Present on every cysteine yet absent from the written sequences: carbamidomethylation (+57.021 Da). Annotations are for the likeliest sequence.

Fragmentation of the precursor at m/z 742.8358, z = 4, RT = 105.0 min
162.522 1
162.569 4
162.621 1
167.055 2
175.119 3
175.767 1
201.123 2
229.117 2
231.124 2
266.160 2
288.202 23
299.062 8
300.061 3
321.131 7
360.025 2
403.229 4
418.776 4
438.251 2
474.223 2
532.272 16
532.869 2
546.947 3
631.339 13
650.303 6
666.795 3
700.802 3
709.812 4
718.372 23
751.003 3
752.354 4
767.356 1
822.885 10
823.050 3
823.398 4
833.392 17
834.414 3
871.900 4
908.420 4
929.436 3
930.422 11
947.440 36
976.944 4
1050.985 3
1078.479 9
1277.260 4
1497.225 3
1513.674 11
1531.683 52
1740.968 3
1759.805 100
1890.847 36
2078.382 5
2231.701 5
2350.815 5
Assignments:
175.119,y1 +R
288.202,y2 +L
403.229,y3 +D
532.272,y4 +E
631.339,y5 +V
718.372,y6 +S
833.392,y7 +D
947.440,y8 +N
474.223,y8++
1078.479,y9 +M
266.160,b2 +KH
709.812,b13++
1531.683,b14 +L
822.885,b15++ +I
1759.805,b16 +D
1890.847,b17 +M
929.436,y8-H2O
930.422,y8-NH3
767.356,y13-NH3++
700.802,b13-H2O++
1513.674,b14-H2O
871.900,b16-NH3++
201.123,internal-SL
229.117,internal-ID
Possible peptides:
- KHGAYGKNDCEASLIDMMNDSVEDLR [99%]
Formula: C121H194N36O45S3
Calculated monoisotopic mass: 2967.3161 Da
Precursor mass error: -0.7 ppm
Matched intensity: 79%
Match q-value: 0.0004
Measured neutral mass: 2967.314 Da

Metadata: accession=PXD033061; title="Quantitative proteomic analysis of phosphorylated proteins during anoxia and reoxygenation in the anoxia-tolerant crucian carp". The sample derives from Carassius carassius. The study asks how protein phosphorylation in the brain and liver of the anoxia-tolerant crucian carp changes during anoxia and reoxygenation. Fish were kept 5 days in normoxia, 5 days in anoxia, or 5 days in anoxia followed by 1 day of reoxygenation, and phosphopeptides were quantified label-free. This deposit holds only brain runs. Conditions of this sample: material: brain; extract: phosphopeptides (TiO2 enrichment). The peptides come from proteins digested with trypsin. For these measurements the instrument was Q Exactive.